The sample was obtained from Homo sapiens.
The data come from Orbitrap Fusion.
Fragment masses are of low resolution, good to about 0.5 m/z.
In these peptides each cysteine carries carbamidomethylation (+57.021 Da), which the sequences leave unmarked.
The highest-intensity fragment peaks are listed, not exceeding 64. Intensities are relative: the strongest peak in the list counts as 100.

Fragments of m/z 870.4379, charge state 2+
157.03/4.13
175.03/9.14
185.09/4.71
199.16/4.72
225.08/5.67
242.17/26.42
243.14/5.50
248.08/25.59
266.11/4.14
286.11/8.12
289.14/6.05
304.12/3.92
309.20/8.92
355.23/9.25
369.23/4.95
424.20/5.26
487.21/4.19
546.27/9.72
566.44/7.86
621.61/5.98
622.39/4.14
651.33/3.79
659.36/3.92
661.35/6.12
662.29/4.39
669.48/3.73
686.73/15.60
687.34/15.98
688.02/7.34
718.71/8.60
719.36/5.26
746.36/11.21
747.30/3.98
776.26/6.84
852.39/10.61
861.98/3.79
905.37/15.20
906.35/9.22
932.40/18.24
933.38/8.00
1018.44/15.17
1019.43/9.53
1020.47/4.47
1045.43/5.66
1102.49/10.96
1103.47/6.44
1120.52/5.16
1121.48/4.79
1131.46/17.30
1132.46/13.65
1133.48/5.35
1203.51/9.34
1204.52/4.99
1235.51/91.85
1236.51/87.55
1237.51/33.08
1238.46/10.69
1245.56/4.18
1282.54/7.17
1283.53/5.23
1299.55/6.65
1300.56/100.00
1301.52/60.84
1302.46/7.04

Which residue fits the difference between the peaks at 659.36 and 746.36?
The gap equals 87.00 and corresponds to serine (S), which has a residue mass of 87.03.

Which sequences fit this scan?
SSEK[Label:13C(6)15N(2)]PTGLWSTASSQR[Label:13C(6)15N(4)], 0.99

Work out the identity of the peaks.
y_1+ +R[Label:13C(6)15N(4)] (185.09); y_4+ +SSQ (487.21); y_6+ +TA (659.36); y_7+ +S (746.36); y_8+ +W (932.40); y_9+ +L (1045.43); y_10+ +G (1102.49); y_11+ +T (1203.51); y_12+ +P (1300.56); y_13++ +K[Label:13C(6)15N(2)] (718.71); b_2+ +SS (175.03); b_3+ +E (304.12); y_12-H2O+ (1282.54); b_2-H2O+ (157.03); b_3-H2O+ (286.11); b_12-H2O+ (1235.51); y_7+ isotope (747.30); y_8+ isotope (933.38); y_10+ isotope (1103.47); y_11+ isotope (1204.52); b_12-H2O+ isotope (1236.51); y_12+ isotope (1301.52)

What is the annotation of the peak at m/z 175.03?
The ion at m/z 175.03 is b_2+, corresponding to the first 2 residues (SS), charge 1+.